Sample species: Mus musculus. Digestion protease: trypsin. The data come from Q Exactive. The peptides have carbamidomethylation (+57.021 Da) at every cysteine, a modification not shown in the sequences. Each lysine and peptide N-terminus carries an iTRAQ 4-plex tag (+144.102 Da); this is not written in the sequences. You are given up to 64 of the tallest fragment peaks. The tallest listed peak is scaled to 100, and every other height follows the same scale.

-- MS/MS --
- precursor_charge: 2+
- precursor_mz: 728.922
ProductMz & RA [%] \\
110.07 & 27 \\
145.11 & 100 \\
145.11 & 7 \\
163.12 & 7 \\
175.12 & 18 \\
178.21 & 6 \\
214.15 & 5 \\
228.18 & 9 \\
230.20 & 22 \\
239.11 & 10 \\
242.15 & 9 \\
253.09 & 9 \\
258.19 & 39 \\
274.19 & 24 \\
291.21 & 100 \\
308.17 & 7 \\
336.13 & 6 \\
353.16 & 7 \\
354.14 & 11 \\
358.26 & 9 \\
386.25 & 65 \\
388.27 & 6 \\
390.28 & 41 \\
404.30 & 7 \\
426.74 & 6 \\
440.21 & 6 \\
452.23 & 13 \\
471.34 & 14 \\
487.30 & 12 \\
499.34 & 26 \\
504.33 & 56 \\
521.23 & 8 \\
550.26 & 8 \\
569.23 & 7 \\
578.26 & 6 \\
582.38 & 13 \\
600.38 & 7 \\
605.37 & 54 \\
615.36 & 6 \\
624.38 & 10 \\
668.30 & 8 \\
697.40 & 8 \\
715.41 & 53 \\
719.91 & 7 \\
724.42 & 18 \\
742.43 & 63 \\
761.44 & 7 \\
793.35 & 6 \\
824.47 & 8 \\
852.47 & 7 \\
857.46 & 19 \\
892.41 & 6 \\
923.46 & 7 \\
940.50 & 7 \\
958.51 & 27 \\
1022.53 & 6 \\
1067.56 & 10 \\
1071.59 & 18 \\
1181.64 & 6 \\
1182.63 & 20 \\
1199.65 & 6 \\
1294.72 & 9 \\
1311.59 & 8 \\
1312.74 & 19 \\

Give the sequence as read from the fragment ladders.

Taking the precursor at m/z 728.922 with its charge of 2+, we get a neutral mass of 1455.829 Da.

Series: y; read from: C-terminus; start: water plus a proton (19.018):
y1 291.21: +272.19 = K(+144.10)
y2 390.28: +99.07 = V
y3 504.33: +114.05 = N
y4 605.37: +101.04 = T
y5 742.43: +137.06 = H
y6 857.46: +115.03 = D
y7 958.51: +101.05 = T
y8 1071.59: +113.08 = L/I
y9 1199.65: +128.06 = Q
Delta (MH+ - last y): 257.19 = L/I with the terminal +144.10

Reading from the N-terminal end, the b series starts at a proton (1.007):
b1 258.19: +257.18 = L/I with the terminal +144.10
b2 386.25: +128.06 = Q
b3 499.34: +113.09 = L/I
b4 600.38: +101.04 = T
b5 715.41: +115.03 = D
b6 852.47: +137.06 = H
b8 1067.56: +215.09 = possibly N + T, or Q + S
From the last b ion to the whole peptide (MH+ - H2O): 371.27 = possibly K(+144.10) + V

The spectrum matches IQLTDHTNVK, whose calculated mass is 1455.829 Da. The masses do not tell L from I, so that choice is not read from the ladders.

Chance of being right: 0.99
Marked peaks: 110.07 is H immonium, 145.11 is intact tag, 214.15 is internal-QL-CO, 230.20 is a1, 239.11 is internal-HT, 242.15 is internal-QL, 253.09 is internal-DH, 258.19 is b1, 274.19 is y1-NH3, 291.21 is y1, 336.13 is internal-TDH-H2O, 353.16 is internal-HTN, 354.14 is internal-TDH, 358.26 is a2, 386.25 is b2, 390.28 is y2, 426.74 is b6++, 452.23 is internal-HTNV, 471.34 is a3, 487.30 is y3-NH3, 499.34 is b3, 504.33 is y3, 582.38 is b4-H2O, 600.38 is b4, 605.37 is y4, 697.40 is b5-H2O, 715.41 is b5, 719.91 is precursor-H2O++, 724.42 is y5-H2O, 742.43 is y5, 824.47 is a6, 852.47 is b6, 857.46 is y6, 940.50 is y7-H2O, 958.51 is y7, 1067.56 is b8, 1071.59 is y8, 1181.64 is y9-H2O, 1182.63 is y9-NH3, 1199.65 is y9